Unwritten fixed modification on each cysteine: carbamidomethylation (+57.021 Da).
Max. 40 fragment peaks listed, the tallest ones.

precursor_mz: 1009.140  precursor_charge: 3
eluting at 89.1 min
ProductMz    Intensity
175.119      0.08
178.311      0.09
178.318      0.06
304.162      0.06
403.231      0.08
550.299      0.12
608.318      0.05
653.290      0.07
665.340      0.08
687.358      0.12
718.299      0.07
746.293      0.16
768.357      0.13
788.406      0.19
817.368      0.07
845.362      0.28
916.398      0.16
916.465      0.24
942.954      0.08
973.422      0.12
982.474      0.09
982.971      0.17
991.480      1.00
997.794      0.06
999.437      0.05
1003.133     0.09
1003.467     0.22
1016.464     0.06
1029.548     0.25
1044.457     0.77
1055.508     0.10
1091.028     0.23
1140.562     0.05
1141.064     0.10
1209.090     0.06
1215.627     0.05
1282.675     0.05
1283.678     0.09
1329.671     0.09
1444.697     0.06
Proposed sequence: TFEACHVAGAPPGTGQDNWLQTHFVER (prob. 99%)
PTMs: only the fixed ones
Calculated monoisotopic mass: 3024.3937 Da
Intensity explained: 90%
Cleavages seen: 18 of 26
Species: Homo sapiens
Measured neutral mass: 3024.398 Da
Residues whose order the peaks leave open: T1-C5, P12-Q16
Ion assignments:
  175.119 y_1
  304.162 y_2
  403.231 y_3
  550.299 y_4
  608.318 y_9²⁺
  665.340 y_10²⁺
  687.358 y_5
  718.299 a_6
  746.293 b_6
  788.406 y_6
  817.368 a_7
  845.362 b_7
  916.398 b_8
  916.465 y_7
  942.954 y_16²⁺
  973.422 b_9
  982.474 y_17-H2O²⁺
  982.971 y_17-NH3²⁺
  991.480 y_17²⁺
  1003.133 p-H2O³⁺
  1003.467 p-NH3³⁺
  1016.464 a_10
  1029.548 y_8
  1044.457 b_10
  1055.508 y_19²⁺
  1091.028 y_20²⁺
  1140.562 y_21²⁺
  1141.064 y_21²⁺+i
  1209.090 y_22²⁺
  1215.627 y_9
  1329.671 y_10
  1444.697 y_11

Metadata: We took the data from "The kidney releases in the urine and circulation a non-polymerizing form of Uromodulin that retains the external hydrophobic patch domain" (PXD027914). The sample derives from Homo sapiens. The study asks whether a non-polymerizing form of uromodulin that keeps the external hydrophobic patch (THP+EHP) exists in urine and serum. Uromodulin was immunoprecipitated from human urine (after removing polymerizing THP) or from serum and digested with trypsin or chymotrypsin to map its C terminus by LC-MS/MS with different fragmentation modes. Sample conditions: method: Orbitrap Fusion Lumos, trypsin digest, EThcD. Proteolysis: trypsin. Dissociation method: HCD.